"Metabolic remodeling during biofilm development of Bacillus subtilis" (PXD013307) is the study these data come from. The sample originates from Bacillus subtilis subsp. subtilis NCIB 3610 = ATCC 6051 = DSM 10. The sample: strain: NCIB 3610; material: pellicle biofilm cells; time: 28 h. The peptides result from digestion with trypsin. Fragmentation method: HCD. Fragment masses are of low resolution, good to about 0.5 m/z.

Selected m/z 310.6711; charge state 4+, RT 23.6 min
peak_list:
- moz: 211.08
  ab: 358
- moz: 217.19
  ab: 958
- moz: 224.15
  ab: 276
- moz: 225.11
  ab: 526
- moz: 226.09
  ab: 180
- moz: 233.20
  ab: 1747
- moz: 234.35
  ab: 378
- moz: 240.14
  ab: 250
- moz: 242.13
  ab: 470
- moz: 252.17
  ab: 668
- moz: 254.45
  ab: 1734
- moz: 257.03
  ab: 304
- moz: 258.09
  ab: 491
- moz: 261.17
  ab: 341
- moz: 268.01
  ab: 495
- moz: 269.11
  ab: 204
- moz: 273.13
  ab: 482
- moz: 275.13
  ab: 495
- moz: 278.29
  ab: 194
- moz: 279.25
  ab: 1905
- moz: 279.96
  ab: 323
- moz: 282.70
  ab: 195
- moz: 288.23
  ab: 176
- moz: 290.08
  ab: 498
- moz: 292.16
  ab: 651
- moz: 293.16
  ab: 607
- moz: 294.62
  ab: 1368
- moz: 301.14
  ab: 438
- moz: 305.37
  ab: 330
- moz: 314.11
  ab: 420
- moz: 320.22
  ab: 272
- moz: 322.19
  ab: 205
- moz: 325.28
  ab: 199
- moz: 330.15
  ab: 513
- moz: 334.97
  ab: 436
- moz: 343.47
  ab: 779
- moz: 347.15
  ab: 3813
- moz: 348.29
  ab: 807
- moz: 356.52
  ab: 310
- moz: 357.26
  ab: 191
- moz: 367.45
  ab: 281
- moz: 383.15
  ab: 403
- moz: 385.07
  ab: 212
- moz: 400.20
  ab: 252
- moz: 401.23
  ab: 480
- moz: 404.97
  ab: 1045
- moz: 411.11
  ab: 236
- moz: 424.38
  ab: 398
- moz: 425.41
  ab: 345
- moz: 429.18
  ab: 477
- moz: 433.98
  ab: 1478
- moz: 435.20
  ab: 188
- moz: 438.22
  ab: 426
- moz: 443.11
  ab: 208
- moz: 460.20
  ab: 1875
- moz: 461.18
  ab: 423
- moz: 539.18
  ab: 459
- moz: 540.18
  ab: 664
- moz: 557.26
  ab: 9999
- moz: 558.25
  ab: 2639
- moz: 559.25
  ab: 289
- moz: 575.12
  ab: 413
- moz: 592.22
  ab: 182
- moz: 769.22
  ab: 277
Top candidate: LFIPGHHYQK
Assignment confidence: 0.99
PTMs: none | Molecular formula: C60H86N16O13 | Intensity explained: 35% | Protein match: Quinolinate synthase (nadA, Q9KWZ1) | Species: Bacillus subtilis | Observed mass: 1238.655 Da
Assignments:
275.13 → y2
438.22 → y3
433.98 → y7++
261.17 → b2
557.26 → y4-H2O
233.20 → a2
558.25 → y4-H2O M+1